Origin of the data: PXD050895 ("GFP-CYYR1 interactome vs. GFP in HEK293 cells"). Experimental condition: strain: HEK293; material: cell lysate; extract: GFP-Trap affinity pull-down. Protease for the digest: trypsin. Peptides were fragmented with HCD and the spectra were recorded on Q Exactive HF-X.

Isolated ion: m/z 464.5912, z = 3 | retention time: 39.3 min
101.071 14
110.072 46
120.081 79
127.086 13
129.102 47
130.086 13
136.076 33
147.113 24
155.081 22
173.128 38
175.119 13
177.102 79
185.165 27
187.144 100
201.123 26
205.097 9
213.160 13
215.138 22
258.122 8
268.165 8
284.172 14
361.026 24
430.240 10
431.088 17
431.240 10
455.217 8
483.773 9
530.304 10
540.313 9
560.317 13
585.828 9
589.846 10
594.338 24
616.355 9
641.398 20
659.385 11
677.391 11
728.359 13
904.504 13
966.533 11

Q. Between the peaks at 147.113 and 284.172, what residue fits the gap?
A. They sit 137.059 apart, and that matches histidine (H) (residue mass 137.059).

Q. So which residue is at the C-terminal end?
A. Lysine, symbol K.

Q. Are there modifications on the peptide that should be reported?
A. No, nothing to report.

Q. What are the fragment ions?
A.
  147.11 y1 +K
  284.17 y2 +H
  431.24 y3 +F
  530.30 y8^2+
  594.34 y9^2+ +Q
  205.10 b2 +GF
  129.10 y1-H2O
  130.09 y1-NH3
  585.83 y9-NH3^2+
  177.10 a2
  101.07 imm Q
  110.07 imm H
  120.08 imm F
  136.08 imm Y

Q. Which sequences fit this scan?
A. GFQRPVYLFHK [0.99]

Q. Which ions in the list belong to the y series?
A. y1, y2, y3, y8 and y9.

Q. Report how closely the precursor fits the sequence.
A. m/z (calc) = 464.5909; error = +0.6 ppm.

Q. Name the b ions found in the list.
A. b2.